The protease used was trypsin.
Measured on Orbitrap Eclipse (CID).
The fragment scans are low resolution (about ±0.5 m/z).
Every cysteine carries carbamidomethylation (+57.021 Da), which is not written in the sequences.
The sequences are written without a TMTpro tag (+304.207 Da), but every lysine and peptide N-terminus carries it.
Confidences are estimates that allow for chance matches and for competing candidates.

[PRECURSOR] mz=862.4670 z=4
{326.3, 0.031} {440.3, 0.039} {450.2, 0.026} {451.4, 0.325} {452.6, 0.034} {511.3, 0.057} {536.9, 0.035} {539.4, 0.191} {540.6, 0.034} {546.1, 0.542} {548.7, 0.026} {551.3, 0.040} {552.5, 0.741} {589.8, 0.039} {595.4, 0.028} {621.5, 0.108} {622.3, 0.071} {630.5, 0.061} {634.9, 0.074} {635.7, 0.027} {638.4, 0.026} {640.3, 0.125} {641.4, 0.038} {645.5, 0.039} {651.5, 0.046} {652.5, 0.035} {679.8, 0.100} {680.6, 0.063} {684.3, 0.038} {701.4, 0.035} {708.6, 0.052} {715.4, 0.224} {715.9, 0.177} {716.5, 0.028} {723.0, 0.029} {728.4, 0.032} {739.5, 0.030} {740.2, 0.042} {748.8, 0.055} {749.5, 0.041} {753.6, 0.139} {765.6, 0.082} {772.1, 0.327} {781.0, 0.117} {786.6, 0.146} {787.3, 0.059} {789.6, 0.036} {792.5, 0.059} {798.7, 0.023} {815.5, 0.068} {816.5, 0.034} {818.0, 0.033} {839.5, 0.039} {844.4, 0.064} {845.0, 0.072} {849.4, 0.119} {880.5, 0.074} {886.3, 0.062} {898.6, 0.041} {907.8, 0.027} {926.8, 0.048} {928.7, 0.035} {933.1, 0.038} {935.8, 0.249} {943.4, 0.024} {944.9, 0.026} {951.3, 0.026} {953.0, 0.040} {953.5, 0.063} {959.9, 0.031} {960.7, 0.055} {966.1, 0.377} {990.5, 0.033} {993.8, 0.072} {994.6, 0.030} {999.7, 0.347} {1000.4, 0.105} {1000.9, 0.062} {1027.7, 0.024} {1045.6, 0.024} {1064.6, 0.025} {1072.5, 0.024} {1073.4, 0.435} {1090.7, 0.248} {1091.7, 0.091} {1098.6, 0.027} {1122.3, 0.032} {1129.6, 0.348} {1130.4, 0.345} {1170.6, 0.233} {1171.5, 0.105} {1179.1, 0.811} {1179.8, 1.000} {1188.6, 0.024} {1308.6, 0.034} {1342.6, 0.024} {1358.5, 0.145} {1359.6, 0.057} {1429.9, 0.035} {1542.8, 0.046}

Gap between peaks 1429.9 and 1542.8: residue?
The match is leucine or isoleucine (L/I): gap 112.9, residue mass 113.1.

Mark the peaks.
b19^2 1179.1, y2 552.5, y8^2 546.1, b17^2 1073.4, b18^2 1129.6, b16^2 999.7, b12^2 772.1, y1 451.4, b15^2 935.8, y8 1090.7, b11^2 715.4, b10 1358.5, b6 1000.4, b10^2 679.8, y8 13C 1091.7, y5 765.6, y6 880.5, b10 13C 1359.6, y4 708.6, b12 1542.8, y3 651.5, a1 440.3, b11 1429.9, b8 1188.6

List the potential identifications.
YNTDAMSTAVALNNVQFLVPIDGGVTK
Conf.: confident, 99%

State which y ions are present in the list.
y1, y2, y3, y4, y5, y6 and y8.

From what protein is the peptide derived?
SH3-containing GRB2-like protein 3-interacting protein 1 (Sgip1, Q8VD37), residues 687 to 713.

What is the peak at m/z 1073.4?
The signal at m/z 1073.4 is annotated b17^2: the first 17 residues (YNTDAMSTAVALNNVQF), charge 2+.

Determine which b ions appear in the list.
b6, b8, b10, b11, b12, b15, b16, b17, b18 and b19.